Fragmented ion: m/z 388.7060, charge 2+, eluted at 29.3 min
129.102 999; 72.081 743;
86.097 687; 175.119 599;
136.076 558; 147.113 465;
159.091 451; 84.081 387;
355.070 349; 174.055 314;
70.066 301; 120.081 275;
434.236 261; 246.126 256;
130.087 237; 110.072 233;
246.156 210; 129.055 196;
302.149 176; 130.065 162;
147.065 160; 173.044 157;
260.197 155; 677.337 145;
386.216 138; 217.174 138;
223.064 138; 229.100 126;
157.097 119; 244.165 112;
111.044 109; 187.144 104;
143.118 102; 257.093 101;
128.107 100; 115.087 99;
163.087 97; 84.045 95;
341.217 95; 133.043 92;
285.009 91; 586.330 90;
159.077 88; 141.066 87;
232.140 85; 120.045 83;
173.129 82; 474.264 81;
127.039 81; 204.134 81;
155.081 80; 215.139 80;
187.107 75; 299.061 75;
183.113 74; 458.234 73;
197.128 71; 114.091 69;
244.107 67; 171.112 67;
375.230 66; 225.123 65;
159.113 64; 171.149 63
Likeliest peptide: VGWSTAR
Confidence in the match: 0.95
Lower-ranked matches: none close
Mods: none
Elemental formula: C34H53N11O10
Error: -0.3 ppm
Explained intensity: 31%
Bond coverage: 5 of 6
Species: Mus musculus
Neutral mass: 775.397 Da
Annotation: 175.12 is y_1, 246.16 is y_2, 434.24 is y_4, 677.34 is y_6, 157.10 is b_2, 302.15 is y_5-NH3^2+, 129.10 is a_2, 72.08 is immonium V, 159.09 is immonium W

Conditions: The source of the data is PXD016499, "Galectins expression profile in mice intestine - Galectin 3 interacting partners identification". Biological source: Mus musculus. The sample: strain: C57BL/6; material: jejunum enterocytes. Cleavage enzyme: trypsin. The fragmentation method was HCD.